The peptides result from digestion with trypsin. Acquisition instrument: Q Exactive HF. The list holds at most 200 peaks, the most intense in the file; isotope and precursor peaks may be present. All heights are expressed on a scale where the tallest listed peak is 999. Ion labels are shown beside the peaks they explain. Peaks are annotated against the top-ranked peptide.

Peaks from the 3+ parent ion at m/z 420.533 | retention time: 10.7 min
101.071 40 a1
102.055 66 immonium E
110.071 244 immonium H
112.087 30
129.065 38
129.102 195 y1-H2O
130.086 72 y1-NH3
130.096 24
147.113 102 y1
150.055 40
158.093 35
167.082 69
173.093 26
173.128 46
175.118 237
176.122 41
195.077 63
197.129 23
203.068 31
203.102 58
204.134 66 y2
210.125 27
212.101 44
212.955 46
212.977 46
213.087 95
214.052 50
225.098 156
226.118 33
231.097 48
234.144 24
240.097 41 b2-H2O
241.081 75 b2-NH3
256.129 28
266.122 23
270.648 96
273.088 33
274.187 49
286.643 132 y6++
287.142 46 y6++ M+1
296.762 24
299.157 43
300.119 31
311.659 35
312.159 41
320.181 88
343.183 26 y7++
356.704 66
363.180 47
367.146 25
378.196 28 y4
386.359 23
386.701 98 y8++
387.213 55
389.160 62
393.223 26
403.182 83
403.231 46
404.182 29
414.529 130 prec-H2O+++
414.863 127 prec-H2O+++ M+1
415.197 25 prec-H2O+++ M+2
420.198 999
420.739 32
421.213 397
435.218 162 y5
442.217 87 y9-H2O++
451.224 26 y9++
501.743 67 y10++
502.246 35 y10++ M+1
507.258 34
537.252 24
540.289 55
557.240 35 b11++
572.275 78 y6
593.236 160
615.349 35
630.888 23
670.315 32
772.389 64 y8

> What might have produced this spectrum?
QETESLHGSSGK (confident)

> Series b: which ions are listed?
b11.

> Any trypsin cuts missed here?
Zero.

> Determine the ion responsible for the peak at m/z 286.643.
The annotation at m/z 286.643 is y6++, which stands for the last 6 residues (HGSSGK), charge 2+.

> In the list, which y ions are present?
y1, y2, y4, y5, y6, y7, y8, y9 and y10.